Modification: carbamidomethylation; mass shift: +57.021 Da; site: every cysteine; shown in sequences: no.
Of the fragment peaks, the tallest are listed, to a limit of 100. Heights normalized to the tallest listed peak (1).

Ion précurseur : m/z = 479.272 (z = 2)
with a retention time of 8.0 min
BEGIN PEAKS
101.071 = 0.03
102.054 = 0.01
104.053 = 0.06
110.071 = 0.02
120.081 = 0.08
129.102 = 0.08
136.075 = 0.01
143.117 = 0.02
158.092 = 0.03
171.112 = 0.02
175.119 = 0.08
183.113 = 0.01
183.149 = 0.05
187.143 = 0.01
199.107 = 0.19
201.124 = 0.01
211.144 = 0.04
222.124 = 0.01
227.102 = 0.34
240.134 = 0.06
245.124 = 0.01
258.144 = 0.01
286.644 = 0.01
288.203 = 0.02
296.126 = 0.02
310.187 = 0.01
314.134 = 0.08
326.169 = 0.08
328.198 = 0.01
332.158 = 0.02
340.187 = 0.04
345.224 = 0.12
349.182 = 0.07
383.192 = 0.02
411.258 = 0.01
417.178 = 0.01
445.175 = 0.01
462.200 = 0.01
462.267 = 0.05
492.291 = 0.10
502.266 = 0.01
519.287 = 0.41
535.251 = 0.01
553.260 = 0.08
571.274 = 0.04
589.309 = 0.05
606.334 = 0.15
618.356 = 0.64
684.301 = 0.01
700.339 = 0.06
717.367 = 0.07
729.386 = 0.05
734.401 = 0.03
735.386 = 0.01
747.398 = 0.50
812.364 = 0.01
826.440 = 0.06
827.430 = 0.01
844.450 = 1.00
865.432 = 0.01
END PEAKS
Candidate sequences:
1. IPEVGLSSR (99%)
Mods: none; Molecular formula: C41H72N12O14; Monoisotopic mass: 956.5291 Da; Bond coverage: 7 of 8; Neutral mass: 956.529 Da; Order not fixed by the main ion series: none
Peak identities:
844.45  y8
618.36  y6
747.40  y7
519.29  y5
227.10  int. PE
199.11  int. PE-CO
326.17  int. PEV
175.12  y1
349.18  y3
826.44  y8-H2O
240.13  int. GLS-H2O
729.39  y7-H2O
462.27  y4
183.15  a2
211.14  b2
340.19  b3
158.09  y1-NH3
171.11  int. GL
143.12  int. GL-CO
332.16  y3-NH3
383.19  int. PEVG
502.27  y5-NH3
102.05  imm E
258.14  int. GLS
827.43  y8-NH3
183.11  int. LS-H2O
245.12  y2-NH3
201.12  int. LS

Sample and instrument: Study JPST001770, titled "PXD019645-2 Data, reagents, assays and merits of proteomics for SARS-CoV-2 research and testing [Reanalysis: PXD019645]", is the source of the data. Protein digestion was performed with trypsin. The mass spectrometer was Orbitrap Fusion Lumos.